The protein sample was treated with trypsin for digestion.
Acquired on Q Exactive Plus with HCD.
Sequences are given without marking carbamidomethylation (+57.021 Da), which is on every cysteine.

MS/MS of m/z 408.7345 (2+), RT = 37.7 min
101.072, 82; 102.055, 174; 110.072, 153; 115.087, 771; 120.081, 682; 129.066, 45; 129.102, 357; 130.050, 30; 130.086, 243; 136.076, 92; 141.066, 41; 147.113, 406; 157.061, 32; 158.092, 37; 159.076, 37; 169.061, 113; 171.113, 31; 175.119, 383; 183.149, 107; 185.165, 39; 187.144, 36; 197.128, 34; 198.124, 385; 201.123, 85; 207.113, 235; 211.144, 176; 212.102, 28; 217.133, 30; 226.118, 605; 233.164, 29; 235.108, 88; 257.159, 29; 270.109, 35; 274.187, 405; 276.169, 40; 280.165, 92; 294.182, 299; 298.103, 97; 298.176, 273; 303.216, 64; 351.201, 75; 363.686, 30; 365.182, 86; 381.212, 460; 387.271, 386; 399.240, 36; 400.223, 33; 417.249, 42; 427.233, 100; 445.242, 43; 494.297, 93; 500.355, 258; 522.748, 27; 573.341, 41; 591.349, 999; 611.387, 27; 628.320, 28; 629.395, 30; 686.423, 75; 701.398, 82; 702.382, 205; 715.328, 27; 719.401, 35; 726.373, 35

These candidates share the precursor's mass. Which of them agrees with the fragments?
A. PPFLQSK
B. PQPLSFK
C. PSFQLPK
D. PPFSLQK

Choice B (PQPLSFK).

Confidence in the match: 99%
Peak labels:
Imm-Q	101.072
Imm-F	120.081
y1-H2O	129.102
y1-NH3	130.086
y1	147.113
PL-CO internal	183.149
a2	198.124
LS internal	201.123
SF-CO internal	207.113
PL internal	211.144
b2	226.118
SF internal	235.108
y2-H2O	276.169
PLS-H2O internal	280.165
y2	294.182
PLS internal	298.176
y6-H2O++	351.201
y3	381.212
parent-NH3++	400.223
PLSF internal	445.242
y4	494.297
y5-H2O	573.341
y5	591.349
y6-H2O	701.398
y6-NH3	702.382
y6	719.401